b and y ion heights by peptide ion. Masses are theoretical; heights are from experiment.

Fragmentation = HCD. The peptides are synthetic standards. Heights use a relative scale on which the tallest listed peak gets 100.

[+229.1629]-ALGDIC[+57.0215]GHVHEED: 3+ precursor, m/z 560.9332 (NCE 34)
134.045 10 = y1
263.087 2 = y2
301.207 6 = b1
383.162 3 = y6(2+)
392.130 1 = y3
411.672 2 = y7(2+)
414.291 7 = b2
471.313 10 = b3
491.688 4 = y8(2+)
527.271 29 = b8(2+)
529.189 13 = y4
548.230 2 = y9(2+)
576.805 14 = b9(2+)
586.340 100 = b4
628.257 4 = y5
645.335 16 = b10(2+)
699.424 17 = b5
709.856 6 = b11(2+)
765.316 2 = y6
774.377 1 = b12(2+)
822.338 7 = y7
859.455 3 = b6
916.476 6 = b7
982.368 4 = y8
1053.535 2 = b8
1152.603 2 = b9

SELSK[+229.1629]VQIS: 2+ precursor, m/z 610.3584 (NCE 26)
106.050 12 = y1
217.082 53 = b2
219.134 29 = y2
330.166 20 = b3
347.193 20 = y3
387.732 16 = b5(2+)
417.198 8 = b4
437.266 29 = b6(2+)
445.779 16 = y6(2+)
501.295 75 = b7(2+)
502.321 24 = y7(2+)
557.837 92 = b8(2+)
774.456 71 = b5
803.519 16 = y5
873.524 100 = b6
890.551 49 = y6
1001.583 69 = b7
1003.635 27 = y7

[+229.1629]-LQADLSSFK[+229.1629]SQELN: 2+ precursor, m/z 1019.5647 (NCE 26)
343.254 18 = b1
471.313 12 = b2
503.246 1 = y4
542.350 9 = b3
590.278 2 = y5
657.377 41 = b4
724.929 16 = b9(2+)
768.445 6 = b10(2+)
770.461 10 = b5
832.475 16 = b11(2+)
848.441 2 = y13(2+)
857.493 6 = b6
896.996 51 = b12(2+)
944.525 3 = b7
947.536 5 = y6
953.538 100 = b13(2+)
1091.593 2 = b8
1094.604 3 = y7
1181.636 3 = y8
1268.668 4 = y9
1381.752 7 = y10
1496.779 2 = y11
1567.817 1 = y12

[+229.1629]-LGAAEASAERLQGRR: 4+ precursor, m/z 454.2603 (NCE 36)
175.119 40 = y1
262.500 5 = y6(3+)
315.196 2 = y5(2+)
329.193 2 = y8(3+)
343.254 10 = b1
358.204 11 = y9(3+)
381.883 19 = y10(3+)
393.246 6 = y6(2+)
400.276 40 = b2
424.897 3 = y11(3+)
448.576 1 = y12(3+)
457.768 4 = y7(2+)
471.313 100 = b3
493.286 13 = y8(2+)
516.300 4 = y4
536.802 47 = y9(2+)
542.350 67 = b4
547.307 2 = b14(3+)
572.321 42 = y10(2+)
636.842 15 = y11(2+)
671.393 36 = b5
736.390 5 = y14(2+)
742.430 4 = b6

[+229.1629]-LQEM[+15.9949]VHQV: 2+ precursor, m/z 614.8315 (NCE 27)
246.145 14 = y2
343.254 2 = b1
383.204 20 = y3
471.313 1 = b2
482.272 1 = y4
492.263 55 = b6(2+)
556.292 100 = b7(2+)
600.355 4 = b3
629.308 2 = y5
747.391 5 = b4
846.459 17 = b5
983.518 15 = b6